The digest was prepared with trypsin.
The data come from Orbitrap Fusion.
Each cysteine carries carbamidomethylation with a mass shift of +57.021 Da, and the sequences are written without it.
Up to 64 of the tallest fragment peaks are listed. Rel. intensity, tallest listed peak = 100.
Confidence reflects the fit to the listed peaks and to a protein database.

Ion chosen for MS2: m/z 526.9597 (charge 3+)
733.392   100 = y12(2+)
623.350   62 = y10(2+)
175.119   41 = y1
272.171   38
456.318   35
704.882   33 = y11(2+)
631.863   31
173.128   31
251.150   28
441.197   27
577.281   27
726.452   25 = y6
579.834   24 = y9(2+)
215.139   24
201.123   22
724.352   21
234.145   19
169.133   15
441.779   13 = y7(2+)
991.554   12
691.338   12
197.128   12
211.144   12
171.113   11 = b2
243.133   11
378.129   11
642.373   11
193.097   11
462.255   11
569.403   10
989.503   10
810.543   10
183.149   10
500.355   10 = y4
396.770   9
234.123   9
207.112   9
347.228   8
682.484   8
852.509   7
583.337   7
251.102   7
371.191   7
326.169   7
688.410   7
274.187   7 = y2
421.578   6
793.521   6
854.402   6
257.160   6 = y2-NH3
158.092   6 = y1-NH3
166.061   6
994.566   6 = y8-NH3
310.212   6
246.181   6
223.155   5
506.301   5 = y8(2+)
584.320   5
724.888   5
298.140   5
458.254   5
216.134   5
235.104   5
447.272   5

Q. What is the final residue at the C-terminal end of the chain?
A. Arginine (R)

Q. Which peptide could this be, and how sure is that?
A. LGYSFERPELLVR
Est. probability: 99%
Apparently also in the isolation window: LHPVEDYFDDLSK (3+, m/z 526.59): y2 234.145, b2 251.150, y3 347.228, b4 447.272, y4 462.255, y5 577.281, b6 691.338, y6 724.352, b7 854.402